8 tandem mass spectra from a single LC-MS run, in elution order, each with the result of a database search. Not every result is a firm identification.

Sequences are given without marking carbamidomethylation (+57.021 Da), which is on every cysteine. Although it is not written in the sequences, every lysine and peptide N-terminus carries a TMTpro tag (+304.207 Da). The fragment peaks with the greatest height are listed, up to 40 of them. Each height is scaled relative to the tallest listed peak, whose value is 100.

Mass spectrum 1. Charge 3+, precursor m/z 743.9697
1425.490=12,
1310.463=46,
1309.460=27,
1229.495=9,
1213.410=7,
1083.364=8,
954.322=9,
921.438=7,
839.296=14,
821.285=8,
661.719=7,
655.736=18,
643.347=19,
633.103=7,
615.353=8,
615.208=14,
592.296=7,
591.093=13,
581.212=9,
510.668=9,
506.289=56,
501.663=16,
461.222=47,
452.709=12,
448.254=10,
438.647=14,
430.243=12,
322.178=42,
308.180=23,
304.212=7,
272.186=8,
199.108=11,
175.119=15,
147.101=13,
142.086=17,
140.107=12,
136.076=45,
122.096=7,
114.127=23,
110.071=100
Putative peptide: SNHYDPEEDEEY(ph)YR (60%); SNHYDPEEDEEYY(ph)R (40%)
Peak labels, taking the likeliest candidate: 110.071 (H immonium), 506.289 (b2), 461.222 (b5++), 136.076 (Y immonium), 322.178 (b3++), 1309.460 (y9), 643.347 (b3), 175.119 (y1), 839.296 (y5), 452.709 (b5-NH3++), 954.322 (y6), 581.212 (y3), 615.353 (a3), 1083.364 (y7), 821.285 (y5-H2O), 921.438 (b5)

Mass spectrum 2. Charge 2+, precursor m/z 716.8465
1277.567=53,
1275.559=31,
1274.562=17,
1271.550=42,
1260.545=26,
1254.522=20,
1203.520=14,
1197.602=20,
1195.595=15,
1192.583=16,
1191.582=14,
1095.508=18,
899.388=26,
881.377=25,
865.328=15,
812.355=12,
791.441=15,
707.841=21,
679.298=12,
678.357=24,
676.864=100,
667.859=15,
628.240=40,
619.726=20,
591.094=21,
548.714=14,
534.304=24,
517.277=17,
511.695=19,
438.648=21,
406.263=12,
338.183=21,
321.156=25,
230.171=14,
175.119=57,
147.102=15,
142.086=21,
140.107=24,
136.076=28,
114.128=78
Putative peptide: TY(ph)YSPVYR (60%); TYY(ph)SPVYR (35%)
Peak labels, taking the likeliest candidate: 175.119 (y1), 136.076 (Y immonium), 899.388 (b4), 321.156 (y2-NH3), 881.377 (b4-H2O), 534.304 (y4), 707.841 (precursor-H2O++), 338.183 (y2), 1095.508 (b6), 517.277 (y4-NH3), 667.859 (precursor-H3PO4++), 406.263 (b1), 812.355 (b3)

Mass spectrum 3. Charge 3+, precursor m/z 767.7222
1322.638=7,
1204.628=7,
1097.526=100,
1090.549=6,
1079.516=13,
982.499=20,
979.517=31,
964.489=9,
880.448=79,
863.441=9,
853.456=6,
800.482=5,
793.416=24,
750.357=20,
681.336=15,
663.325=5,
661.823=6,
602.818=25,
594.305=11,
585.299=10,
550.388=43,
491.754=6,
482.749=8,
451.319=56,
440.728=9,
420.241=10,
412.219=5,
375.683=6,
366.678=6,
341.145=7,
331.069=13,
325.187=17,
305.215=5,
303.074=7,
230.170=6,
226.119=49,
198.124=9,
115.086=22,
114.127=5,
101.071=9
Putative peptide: DSSSSLTDPQVSY(ph)VK (99%)
Peak labels: 1097.526 (b8), 880.448 (y4), 451.319 (y1), 226.119 (internal PQ), 550.388 (y2), 979.517 (y5), 602.818 (y7++), 793.416 (y3), 982.499 (b7), 750.357 (b5-H2O), 325.187 (internal PQV), 681.336 (b4), 1079.516 (b8-H2O), 331.069 (internal SY(ph)), 594.305 (b3), 420.241 (b1), 101.071 (Q immonium), 440.728 (y4++), 198.124 (internal PQ-CO), 964.489 (b7-H2O), 863.441 (b6-H2O), 1322.638 (b10), 303.074 (internal SY(ph)-CO), 341.145 (internal DPQ), 1204.628 (y7), 1090.549 (y6-NH3), 412.219 (internal PQVS), 663.325 (b4-H2O), 305.215 (intact tag)

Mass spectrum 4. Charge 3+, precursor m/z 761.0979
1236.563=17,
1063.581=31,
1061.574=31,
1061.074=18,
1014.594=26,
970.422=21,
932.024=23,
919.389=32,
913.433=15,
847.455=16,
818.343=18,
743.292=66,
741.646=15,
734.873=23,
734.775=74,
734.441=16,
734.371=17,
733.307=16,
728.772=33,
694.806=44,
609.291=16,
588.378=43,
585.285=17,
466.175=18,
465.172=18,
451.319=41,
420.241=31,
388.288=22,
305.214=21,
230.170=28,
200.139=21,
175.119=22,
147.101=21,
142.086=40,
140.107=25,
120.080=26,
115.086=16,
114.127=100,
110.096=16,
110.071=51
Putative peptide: DSGLY(ph)KDLLHK (90%)
Peak labels: 110.071 (H immonium), 588.378 (y2), 451.319 (y1), 420.241 (b1), 734.873 (b7++ isotope), 305.214 (intact tag), 734.371 (b7++), 847.455 (b9++)

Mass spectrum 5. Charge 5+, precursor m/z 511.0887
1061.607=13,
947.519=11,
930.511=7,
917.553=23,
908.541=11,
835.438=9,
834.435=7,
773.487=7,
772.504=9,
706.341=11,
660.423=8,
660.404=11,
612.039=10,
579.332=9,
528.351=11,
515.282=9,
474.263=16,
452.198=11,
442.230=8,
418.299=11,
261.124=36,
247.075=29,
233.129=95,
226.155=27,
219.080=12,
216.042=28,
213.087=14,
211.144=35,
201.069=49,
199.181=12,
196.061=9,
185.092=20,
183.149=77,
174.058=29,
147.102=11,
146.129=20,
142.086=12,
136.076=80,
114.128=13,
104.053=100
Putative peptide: MHYPTALLFLILANGAQAFR (60%)
Peak labels: 104.053 (M immonium), 136.076 (Y immonium), 474.263 (y9++), 947.519 (y9), 908.541 (y17++), 834.435 (y8)

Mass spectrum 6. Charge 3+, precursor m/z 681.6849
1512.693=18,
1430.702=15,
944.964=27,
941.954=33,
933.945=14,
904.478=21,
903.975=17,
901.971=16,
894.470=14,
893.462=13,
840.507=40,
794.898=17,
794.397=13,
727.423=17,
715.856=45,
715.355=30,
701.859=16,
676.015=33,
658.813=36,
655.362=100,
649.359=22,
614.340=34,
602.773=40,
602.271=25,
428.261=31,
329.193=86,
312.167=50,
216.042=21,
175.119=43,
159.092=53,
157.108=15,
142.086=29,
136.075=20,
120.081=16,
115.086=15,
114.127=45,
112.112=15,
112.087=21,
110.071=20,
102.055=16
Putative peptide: ARPSEY(ph)DLLWVPGR (90%)
Peak labels: 329.193 (y3), 159.092 (W immonium), 312.167 (y3-NH3), 715.856 (b9++ isotope), 175.119 (y1), 840.507 (y7), 658.813 (b8++), 614.340 (y5), 676.015 (precursor-NH3+++), 428.261 (y4), 715.355 (b9++), 602.271 (b7++), 216.042 (Y(ph) immonium), 112.087 (R-NH3 immonium), 136.075 (Y immonium), 727.423 (y6), 102.055 (E immonium), 157.108 (y1-H2O)

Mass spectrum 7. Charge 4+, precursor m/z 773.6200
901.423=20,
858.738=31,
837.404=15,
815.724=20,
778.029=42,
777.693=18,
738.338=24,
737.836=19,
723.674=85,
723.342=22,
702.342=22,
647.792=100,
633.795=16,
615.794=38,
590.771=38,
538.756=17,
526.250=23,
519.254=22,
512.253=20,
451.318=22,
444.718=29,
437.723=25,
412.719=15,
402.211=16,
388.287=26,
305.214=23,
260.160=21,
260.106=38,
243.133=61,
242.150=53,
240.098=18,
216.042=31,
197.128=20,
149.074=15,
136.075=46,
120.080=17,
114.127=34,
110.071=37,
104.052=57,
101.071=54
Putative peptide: M(ox)QNHGYENPTY(ph)KYLEQMQI (40%); M(ox)QNHGYENPTYKY(ph)LEQMQI (35%); M(ox)QNHGYENPT(ph)YKYLEQMQI (10%)
Peak labels, taking the likeliest candidate: 647.792 (b8++), 243.133 (y2-NH3), 104.052 (M immonium), 101.071 (Q immonium), 242.150 (y2-H2O), 136.075 (Y immonium), 778.029 (b13+++ isotope), 260.106 (internal QM), 590.771 (b7++), 110.071 (H immonium), 216.042 (Y(ph) immonium), 444.718 (b5++), 738.338 (b10-H2O++ isotope), 526.250 (b6++), 305.214 (intact tag), 723.342 (b12+++), 519.254 (y4), 260.160 (y2), 737.836 (b10-H2O++), 777.693 (b13+++)

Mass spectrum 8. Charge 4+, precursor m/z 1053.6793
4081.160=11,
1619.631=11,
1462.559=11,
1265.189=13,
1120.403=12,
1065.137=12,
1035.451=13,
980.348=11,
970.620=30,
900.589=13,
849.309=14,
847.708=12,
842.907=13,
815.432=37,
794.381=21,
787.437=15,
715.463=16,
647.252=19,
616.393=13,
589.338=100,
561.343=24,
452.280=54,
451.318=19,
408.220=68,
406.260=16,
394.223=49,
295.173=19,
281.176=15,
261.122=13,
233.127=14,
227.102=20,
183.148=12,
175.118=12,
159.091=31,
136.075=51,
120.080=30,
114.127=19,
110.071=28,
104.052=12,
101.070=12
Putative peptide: FHPEPYGLEDDQRSM(ox)GYDDLDY(ph)GMMSDY(ph)GTAR (35%); FHPEPYGLEDDQRSM(ox)GY(ph)DDLDYGMMSDY(ph)GTAR (15%); FHPEPY(ph)GLEDDQRSM(ox)GYDDLDYGMMSDY(ph)GTAR (5%)
Peak labels, taking the likeliest candidate: 589.338 (b2), 408.220 (b4++), 452.280 (b1), 136.075 (Y immonium), 815.432 (b4), 120.080 (F immonium), 110.071 (H immonium), 561.343 (a2), 227.102 (internal PE), 295.173 (b2++), 647.252 (y5), 787.437 (a4), 849.309 (y7), 233.127 (internal PY-CO), 261.122 (internal PY), 101.070 (Q immonium), 104.052 (M immonium), 175.118 (y1), 980.348 (y8)

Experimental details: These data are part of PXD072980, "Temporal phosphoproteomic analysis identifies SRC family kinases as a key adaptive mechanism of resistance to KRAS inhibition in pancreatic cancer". Species sampled: Homo sapiens. Experimental condition: strain: Panc 04.03; material: pancreatic cancer cells. Protease used: trypsin. Spectra were acquired by HCD fragmentation; the instrument was Orbitrap Exploris 480.